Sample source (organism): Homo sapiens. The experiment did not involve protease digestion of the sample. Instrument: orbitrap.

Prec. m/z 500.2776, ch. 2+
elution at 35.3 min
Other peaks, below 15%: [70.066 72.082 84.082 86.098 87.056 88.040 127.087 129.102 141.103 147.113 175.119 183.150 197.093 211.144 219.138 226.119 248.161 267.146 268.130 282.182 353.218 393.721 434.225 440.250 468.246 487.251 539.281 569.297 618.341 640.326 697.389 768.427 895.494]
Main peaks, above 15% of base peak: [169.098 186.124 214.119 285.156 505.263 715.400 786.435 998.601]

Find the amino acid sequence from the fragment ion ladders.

Neutral mass 998.541 Da (precursor m/z 500.2776, 2+).

For the y series, read from the C-terminus and start from water plus a proton (19.018):
y1 147.113: +128.095 = K
y2 248.161: +101.048 = T
y ion 434.225: +186.064 = a gap that could be W, or A + D, or E + G
y ion 505.263: +71.038 = A
y ion 618.341: +113.078 = L/I
y ion 715.400: +97.059 = P
y ion 786.435: +71.035 = A
Subtract the last y ion from the whole peptide (MH+): 213.11 = a gap that could be G + R, or N + V

Here is the b series, read from the N-terminus and starting from a proton (1.007):
b2 214.119: +213.112 = a gap that could be G + R, or N + V
b3 285.156: +71.037 = A

Putting the steps together: [213.112]APLA[186.064]TK. This is not a full sequence. L is written for L/I.

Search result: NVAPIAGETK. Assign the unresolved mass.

213.112 Da is NV, whose residues add up to 213.111.
186.064 Da is GE, whose residues add up to 186.064.
The peptide's calculated mass is 998.540 Da.

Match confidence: 99%
What each peak is: 70.066 = imm(P), 72.082 = imm(V), 84.082 = imm(K-17), 86.098 = imm(L/I), 87.056 = a1, 129.102 = y1-18, 141.103 = int. AP-28, 147.113 = y1, 169.098 = int. AP, 183.150 = int. PI-28, 186.124 = a2, 197.093 = b2-17, 211.144 = int. PI, 214.119 = b2, 248.161 = y2, 267.146 = b3-18, 268.130 = b3-17, 282.182 = int. API, 285.156 = b3, 353.218 = int. APIA, 393.721 = y8^2, 434.225 = y4, 468.246 = int. PIAGE, 487.251 = y5-18, 505.263 = y5, 569.297 = int. PIAGET, 618.341 = y6, 697.389 = y7-18, 715.400 = y7, 768.427 = y8-18, 786.435 = y8